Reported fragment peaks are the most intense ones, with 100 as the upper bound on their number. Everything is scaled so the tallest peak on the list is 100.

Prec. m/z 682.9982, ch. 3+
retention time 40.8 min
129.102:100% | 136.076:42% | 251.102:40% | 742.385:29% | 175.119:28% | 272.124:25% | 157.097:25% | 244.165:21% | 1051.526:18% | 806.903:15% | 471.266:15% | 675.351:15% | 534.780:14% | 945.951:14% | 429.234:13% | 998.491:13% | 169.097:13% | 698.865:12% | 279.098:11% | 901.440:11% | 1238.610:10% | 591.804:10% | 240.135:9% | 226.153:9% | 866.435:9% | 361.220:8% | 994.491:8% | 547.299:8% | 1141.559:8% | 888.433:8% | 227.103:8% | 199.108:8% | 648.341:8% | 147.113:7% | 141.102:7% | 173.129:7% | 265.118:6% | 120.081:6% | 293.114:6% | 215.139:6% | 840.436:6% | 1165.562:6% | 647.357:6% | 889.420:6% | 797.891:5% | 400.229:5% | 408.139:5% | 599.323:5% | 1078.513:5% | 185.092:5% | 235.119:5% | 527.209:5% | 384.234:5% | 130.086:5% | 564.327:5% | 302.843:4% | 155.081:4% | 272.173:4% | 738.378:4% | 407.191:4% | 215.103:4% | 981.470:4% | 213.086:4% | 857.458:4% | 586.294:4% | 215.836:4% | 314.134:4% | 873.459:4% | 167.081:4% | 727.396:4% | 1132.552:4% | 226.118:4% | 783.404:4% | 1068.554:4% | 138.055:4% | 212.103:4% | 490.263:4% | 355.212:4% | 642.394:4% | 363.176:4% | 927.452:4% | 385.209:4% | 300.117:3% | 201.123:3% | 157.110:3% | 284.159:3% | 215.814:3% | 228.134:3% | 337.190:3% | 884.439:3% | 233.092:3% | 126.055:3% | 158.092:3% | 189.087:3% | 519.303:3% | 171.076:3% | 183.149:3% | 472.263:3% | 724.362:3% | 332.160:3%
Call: GVDYESTLNPNGPGRESVR - 0.99
Modified residues: none; Monoisotopic mass: 2045.9766 Da; Precursor error: -1.9 ppm; Observed mass: 2045.973 Da; Cleavage: one end was not made by the enzyme; Stretches of unproven order: G1-V2, P10-N11, G12-R15, S17-V18
Matched peaks: 129.102 [a2+], 136.076 [immonium Y], 155.081 [internal GP], 157.097 [b2+], 157.110 [y1-H2O+], 158.092 [y1-NH3+], 171.076 [internal ST-H2O], 175.119 [y1+], 189.087 [internal ST], 212.103 [internal NP], 215.103 [internal VD], 215.139 [internal TL], 228.134 [internal LN], 251.102 [internal DY-CO], 265.118 [internal YE-CO], 272.124 [b3+], 279.098 [internal DY], 293.114 [internal YE], 361.220 [y3+], 408.139 [internal DYE], 429.234 [y8++], 490.263 [y4+], 534.780 [y10++], 591.804 [y11++], 648.341 [y12++], 698.865 [y13++], 742.385 [y14++], 783.404 [y7-NH3+], 797.891 [y15-H2O++], 806.903 [y15++], 840.436 [y8-NH3+], 857.458 [y8+], 888.433 [y16++], 945.951 [y17++], 1051.526 [y10-NH3+], 1068.554 [y10+], 1165.562 [y11-NH3+]

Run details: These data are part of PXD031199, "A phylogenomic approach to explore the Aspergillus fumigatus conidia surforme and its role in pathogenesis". Sample conditions: material: conidial surface peptides (trypsin shaving); medium: potato dextrose agar. The proteins had been digested by trypsin. Instrument | Q Exactive HF.